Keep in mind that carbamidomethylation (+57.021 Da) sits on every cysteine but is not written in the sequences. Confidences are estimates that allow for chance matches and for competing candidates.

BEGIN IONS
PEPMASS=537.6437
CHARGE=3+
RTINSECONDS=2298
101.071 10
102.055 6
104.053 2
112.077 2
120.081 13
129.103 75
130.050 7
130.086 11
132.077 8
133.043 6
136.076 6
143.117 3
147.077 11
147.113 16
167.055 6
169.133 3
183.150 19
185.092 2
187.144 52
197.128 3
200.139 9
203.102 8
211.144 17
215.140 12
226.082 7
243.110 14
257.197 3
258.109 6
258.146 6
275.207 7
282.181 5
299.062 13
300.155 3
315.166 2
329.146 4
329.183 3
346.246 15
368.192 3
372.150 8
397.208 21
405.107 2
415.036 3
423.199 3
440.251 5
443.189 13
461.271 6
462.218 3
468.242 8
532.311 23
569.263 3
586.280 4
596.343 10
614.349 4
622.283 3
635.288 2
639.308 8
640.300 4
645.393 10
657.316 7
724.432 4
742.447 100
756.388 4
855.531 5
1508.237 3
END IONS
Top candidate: TLNQEAVIPLADAKK
Estimated confidence: secure, 99%
Other possibilities: none found
Mods: none; Monoisotopic mass: 1609.9039 Da; Intensity explained: 80%; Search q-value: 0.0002; Measured neutral mass: 1609.909 Da; Residues the ladder does not order: T1-L2, Q4-E5
Peak identities: 147.113: y1; 275.207: y2; 346.246: y3; 461.271: y4; 532.311: y5; 645.393: y6; 742.447: y7; 855.531: y8; 215.140: b2; 329.183: b3; 586.280: b5; 657.316: b6; 756.388: b7; 129.103: y1-H2O; 130.086: y1-NH3; 257.197: y2-H2O; 258.146: y5-NH3 2+; 724.432: y7-H2O; 197.128: b2-H2O; 569.263: b5-NH3; 639.308: b6-H2O; 640.300: b6-NH3; 187.144: a2; 183.150: internal-IP-CO; 200.139: internal-AK; 211.144: internal-IP; 243.110: internal-NQ; 258.109: internal-QE; 282.181: internal-PLA; 300.155: internal-EAV; 315.166: internal-DAK; 329.146: internal-QEA; 372.150: internal-NQE; 397.208: internal-PLAD; 443.189: internal-NQEA; 596.343: internal-PLADAK; 101.071: immonium Q; 102.055: immonium E

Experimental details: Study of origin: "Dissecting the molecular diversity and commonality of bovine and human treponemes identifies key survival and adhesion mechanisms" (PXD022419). Sample details: organism: Treponema pedis; material: cell pellet. Protein digestion was performed with trypsin. Mass spectrometer: Q Exactive.